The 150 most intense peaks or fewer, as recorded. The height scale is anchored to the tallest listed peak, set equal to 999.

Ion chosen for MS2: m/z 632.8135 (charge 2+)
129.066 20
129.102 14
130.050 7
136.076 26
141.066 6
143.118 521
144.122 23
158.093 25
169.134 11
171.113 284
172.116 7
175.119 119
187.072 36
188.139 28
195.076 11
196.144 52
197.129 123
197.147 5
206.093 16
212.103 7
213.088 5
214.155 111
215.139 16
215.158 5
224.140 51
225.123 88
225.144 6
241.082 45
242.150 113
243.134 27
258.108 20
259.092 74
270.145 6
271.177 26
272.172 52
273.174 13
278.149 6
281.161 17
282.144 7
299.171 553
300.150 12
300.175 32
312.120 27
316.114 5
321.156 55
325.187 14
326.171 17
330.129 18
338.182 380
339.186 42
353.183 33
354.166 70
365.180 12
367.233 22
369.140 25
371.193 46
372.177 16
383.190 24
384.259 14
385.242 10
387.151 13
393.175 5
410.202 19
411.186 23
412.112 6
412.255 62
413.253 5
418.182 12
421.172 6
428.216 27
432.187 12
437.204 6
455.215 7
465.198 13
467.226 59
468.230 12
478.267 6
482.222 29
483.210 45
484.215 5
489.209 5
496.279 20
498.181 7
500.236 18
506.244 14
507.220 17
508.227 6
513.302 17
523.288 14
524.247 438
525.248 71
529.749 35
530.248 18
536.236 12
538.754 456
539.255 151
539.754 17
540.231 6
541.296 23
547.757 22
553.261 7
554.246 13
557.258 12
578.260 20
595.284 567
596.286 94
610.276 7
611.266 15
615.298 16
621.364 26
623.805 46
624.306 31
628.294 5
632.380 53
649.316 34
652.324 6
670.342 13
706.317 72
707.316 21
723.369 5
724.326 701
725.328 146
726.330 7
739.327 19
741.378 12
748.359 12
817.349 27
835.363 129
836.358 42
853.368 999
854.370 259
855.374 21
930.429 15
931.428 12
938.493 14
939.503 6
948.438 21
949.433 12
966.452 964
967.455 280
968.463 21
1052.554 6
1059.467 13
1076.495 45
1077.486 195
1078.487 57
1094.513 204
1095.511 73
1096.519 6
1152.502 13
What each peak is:
| m/z | ion |
|---|---|
| 175.119 | y1 +R |
| 338.182 | y2 +Y |
| 467.226 | y3 +E |
| 524.247 | y4 +G |
| 595.284 | y5 +A |
| 724.326 | y6 +E |
| 853.368 | y7 +E |
| 966.452 | y8 +L |
| 1094.513 | y9 +Q |
| 547.757 | y9 2+ |
| 171.113 | b2 +GI |
| 299.171 | b3 +Q |
| 412.255 | b4 +L |
| 541.296 | b5 +E |
| 670.342 | b6 +E |
| 741.378 | b7 +A |
| 158.093 | y1-NH3 |
| 321.156 | y2-NH3 |
| 507.220 | y4-NH3 |
| 578.260 | y5-NH3 |
| 706.317 | y6-H2O |
| 835.363 | y7-H2O |
| 418.182 | y7-H2O 2+ |
| 948.438 | y8-H2O |
| 1076.495 | y9-H2O |
| 1077.486 | y9-NH3 |
| 538.754 | y9-H2O 2+ |
| 281.161 | b3-H2O |
| 282.144 | b3-NH3 |
| 523.288 | b5-H2O |
| 652.324 | b6-H2O |
| 723.369 | b7-H2O |
| 143.118 | a2 |
| 271.177 | a3 |
| 384.259 | a4 |
| 513.302 | a5 |
| 623.805 | precursor-H2O 2+ |
| 129.066 | internal AG |
| 187.072 | internal GE |
| 214.155 | internal IQ-CO |
| 215.139 | internal LE-CO |
| 225.123 | internal LE-H2O |
| 241.082 | internal EE-H2O |
| 242.150 | internal IQ |
| 243.134 | internal LE |
| 258.108 | internal EAG |
| 259.092 | internal EE |
| 312.120 | internal EEA-H2O |
| 330.129 | internal EEA |
| 353.183 | internal QLE-H2O |
| 354.166 | internal LEE-H2O |
| 371.193 | internal QLE |
| 372.177 | internal LEE |
| 387.151 | internal EEAG |
| 421.172 | internal AGEY |
| 500.236 | internal QLEE |
| 136.076 | Y immonium |
| 144.122 | a2 13C |
| 172.116 | b2 13C |
| 215.158 | internal IQ-CO 13C |
| 300.175 | b3 13C |
| 339.186 | y2 13C |
| 468.230 | y3 13C |
| 508.227 | y4-NH3 13C |
| 525.248 | y4 13C |
| 539.255 | y9-H2O 2+ 13C |
| 539.754 | y9-H2O 2+ 13C2 |
| 596.286 | y5 13C |
| 624.306 | precursor-H2O 2+ 13C |
| 707.316 | y6-H2O 13C |
| 725.328 | y6 13C |
| 726.330 | y6 13C2 |
| 854.370 | y7 13C |
| 855.374 | y7 13C2 |
| 949.433 | y8-H2O 13C |
| 967.455 | y8 13C |
| 968.463 | y8 13C2 |
| 1078.487 | y9-NH3 13C |
| 1095.511 | y9 13C |
| 1096.519 | y9 13C2 |
Suggested sequence: GIQLEEAGEYR - 99%
PTMs: none | Elemental formula: C54H85N15O20 | Calculated mass: 1263.6095 Da | Precursor mass error: +2.3 ppm | Source protein: Natural cytotoxicity triggering receptor 3 ligand 1 (NCR3LG1, Q68D85) | Order not shown by the fragments: G1-I2

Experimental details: Derived from Homo sapiens. Fragmentation mode: HCD.